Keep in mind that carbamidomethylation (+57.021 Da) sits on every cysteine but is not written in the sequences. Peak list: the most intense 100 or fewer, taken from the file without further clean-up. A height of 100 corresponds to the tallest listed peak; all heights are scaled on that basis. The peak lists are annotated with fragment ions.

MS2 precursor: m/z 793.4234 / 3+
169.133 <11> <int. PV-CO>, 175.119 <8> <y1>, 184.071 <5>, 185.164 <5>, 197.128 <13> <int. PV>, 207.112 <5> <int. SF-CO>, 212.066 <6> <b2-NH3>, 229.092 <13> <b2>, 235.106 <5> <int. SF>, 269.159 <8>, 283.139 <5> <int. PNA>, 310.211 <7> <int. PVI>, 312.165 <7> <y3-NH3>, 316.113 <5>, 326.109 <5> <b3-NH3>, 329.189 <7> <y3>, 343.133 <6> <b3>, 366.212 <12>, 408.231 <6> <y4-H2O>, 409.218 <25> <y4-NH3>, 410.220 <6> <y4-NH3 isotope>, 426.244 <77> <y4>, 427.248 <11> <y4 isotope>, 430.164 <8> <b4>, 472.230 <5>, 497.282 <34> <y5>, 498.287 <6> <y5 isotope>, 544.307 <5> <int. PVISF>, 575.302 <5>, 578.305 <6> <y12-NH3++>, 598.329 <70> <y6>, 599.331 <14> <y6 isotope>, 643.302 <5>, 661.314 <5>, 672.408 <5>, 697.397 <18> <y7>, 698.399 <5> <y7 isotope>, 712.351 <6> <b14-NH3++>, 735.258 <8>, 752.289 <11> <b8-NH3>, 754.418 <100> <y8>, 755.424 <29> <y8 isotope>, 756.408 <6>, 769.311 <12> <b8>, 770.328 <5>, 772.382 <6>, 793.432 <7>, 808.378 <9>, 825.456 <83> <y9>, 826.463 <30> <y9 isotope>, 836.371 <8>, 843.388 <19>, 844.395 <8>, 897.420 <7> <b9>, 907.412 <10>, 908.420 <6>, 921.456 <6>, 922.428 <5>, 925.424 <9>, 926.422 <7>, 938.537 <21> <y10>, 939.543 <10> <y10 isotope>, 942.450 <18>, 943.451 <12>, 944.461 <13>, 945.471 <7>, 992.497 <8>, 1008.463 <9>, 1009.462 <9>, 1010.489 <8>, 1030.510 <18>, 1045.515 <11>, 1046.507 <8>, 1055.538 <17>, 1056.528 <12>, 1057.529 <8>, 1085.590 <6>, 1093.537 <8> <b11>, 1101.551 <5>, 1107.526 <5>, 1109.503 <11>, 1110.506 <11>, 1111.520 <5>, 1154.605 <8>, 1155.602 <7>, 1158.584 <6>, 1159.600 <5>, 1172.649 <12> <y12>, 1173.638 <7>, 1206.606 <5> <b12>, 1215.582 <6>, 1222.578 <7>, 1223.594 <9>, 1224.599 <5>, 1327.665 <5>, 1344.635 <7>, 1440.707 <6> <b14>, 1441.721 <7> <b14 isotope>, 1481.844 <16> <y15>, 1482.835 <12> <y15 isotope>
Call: NNNSGPNAKPVISFIAGVTAPPGR
Confidence in the match: 0.99
Runners-up: none
Modified residues: none
Theoretical neutral mass: 2377.2502 Da
Mass error: -0.8 ppm
Backbone bonds with an ion: 16 of 23
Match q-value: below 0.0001
Species: Mytilus edulis
Neutral mass: 2377.248 Da
Order taken from the database: G5-A8, P10-V11, S13-F14, P22-G23

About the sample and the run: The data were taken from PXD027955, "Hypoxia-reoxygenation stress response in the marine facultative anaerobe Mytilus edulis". Organism(s): Mytilus edulis. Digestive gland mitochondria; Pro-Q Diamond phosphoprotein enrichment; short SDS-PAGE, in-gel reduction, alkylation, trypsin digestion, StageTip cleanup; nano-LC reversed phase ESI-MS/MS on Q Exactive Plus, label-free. Recorded for this sample: material: digestive gland mitochondria; extract: phosphoprotein enrichment; treatment: hypoxia-reoxygenation (10 min anoxia, 15 min reoxygenation). Digest: trypsin.